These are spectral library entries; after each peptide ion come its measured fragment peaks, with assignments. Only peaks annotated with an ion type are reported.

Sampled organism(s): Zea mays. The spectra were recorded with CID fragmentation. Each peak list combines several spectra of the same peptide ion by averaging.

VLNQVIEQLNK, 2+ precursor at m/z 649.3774
> m/z=243.106, abundance=9, ann=int. NQ
> m/z=261.150, abundance=7, ann=y(2)
> m/z=327.196, abundance=9, ann=b(3)
> m/z=342.171, abundance=9, ann=int. NQV
> m/z=374.234, abundance=8, ann=y(3)
> m/z=438.228, abundance=6, ann=b(4)-NH3
> m/z=485.264, abundance=8, ann=y(4)-NH3
> m/z=502.291, abundance=16, ann=y(4)
> m/z=537.295, abundance=7, ann=b(5)-NH3
> m/z=543.292, abundance=10, ann=y(9)++
> m/z=554.320, abundance=20, ann=b(5)
> m/z=613.321, abundance=7, ann=y(5)-H2O
> m/z=631.332, abundance=45, ann=y(5)
> m/z=640.855, abundance=7, ann=precursor-NH3++
> m/z=667.405, abundance=8, ann=b(6)
> m/z=727.394, abundance=6, ann=y(6)-NH3
> m/z=744.415, abundance=100, ann=y(6)
> m/z=826.450, abundance=6, ann=y(7)-NH3
> m/z=843.482, abundance=67, ann=y(7)
> m/z=954.510, abundance=12, ann=y(8)-NH3
> m/z=971.539, abundance=30, ann=y(8)
> m/z=1085.581, abundance=51, ann=y(9)
> m/z=1198.664, abundance=7, ann=y(10)
How sure: very high

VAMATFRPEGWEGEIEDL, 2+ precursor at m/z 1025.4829
> m/z=247.126, abundance=18, ann=y(2)
> m/z=302.153, abundance=24, ann=b(3)
> m/z=358.155, abundance=22, ann=y(3)-H2O
> m/z=373.184, abundance=22, ann=b(4)
> m/z=376.168, abundance=36, ann=y(3)
> m/z=489.246, abundance=35, ann=y(4)
> m/z=621.301, abundance=23, ann=b(6)
> m/z=675.311, abundance=36, ann=y(6)
> m/z=716.826, abundance=13, ann=b(13)++
> m/z=772.843, abundance=20, ann=b(14)-NH3++
> m/z=777.394, abundance=95, ann=b(7)
> m/z=781.344, abundance=100, ann=b(14)++
> m/z=804.375, abundance=15, ann=y(7)
> m/z=828.890, abundance=19, ann=b(15)-H2O++
> m/z=902.424, abundance=29, ann=b(16)++
> m/z=951.394, abundance=13, ann=b(17)-NH3++
> m/z=959.924, abundance=43, ann=b(17)++
> m/z=1003.492, abundance=17, ann=b(9)
> m/z=1016.966, abundance=42, ann=precursor-NH3++
> m/z=1060.494, abundance=17, ann=b(10)
> m/z=1561.705, abundance=14, ann=b(14)
How sure: very high

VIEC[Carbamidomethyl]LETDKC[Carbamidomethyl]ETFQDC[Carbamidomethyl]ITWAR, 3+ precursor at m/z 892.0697
> m/z=342.196, abundance=21, ann=b(3)
> m/z=432.227, abundance=36, ann=y(3)
> m/z=502.224, abundance=25, ann=b(4)
> m/z=525.236, abundance=25, ann=y(8)++
> m/z=533.275, abundance=72, ann=y(4)
> m/z=598.770, abundance=32, ann=y(9)++
> m/z=615.308, abundance=30, ann=b(5)
> m/z=646.358, abundance=35, ann=y(5)
> m/z=689.296, abundance=26, ann=b(11)++
> m/z=730.813, abundance=22, ann=b(12)-H2O++
> m/z=739.819, abundance=34, ann=b(12)++
> m/z=744.349, abundance=29, ann=b(6)
> m/z=804.346, abundance=23, ann=b(13)-H2O++
> m/z=806.385, abundance=50, ann=y(6)
> m/z=813.353, abundance=18, ann=b(13)++
> m/z=821.341, abundance=24, ann=y(19)+++
> m/z=845.395, abundance=14, ann=b(7)
> m/z=877.381, abundance=28, ann=b(14)++
> m/z=886.055, abundance=24, ann=precursor-H2O+++
> m/z=886.386, abundance=43, ann=precursor-NH3+++
> m/z=915.389, abundance=13, ann=y(14)++
> m/z=915.891, abundance=17, ann=y(14)++ isotope
> m/z=921.412, abundance=100, ann=y(7)
> m/z=934.893, abundance=21, ann=b(15)++
> m/z=965.912, abundance=27, ann=y(15)++
> m/z=1030.433, abundance=38, ann=y(16)++
> m/z=1049.468, abundance=60, ann=y(8)
> m/z=1086.975, abundance=28, ann=y(17)++
> m/z=1166.988, abundance=32, ann=y(18)++
> m/z=1196.535, abundance=21, ann=y(9)
> m/z=1223.005, abundance=15, ann=y(19)-NH3++
> m/z=1231.508, abundance=53, ann=y(19)++
How sure: very high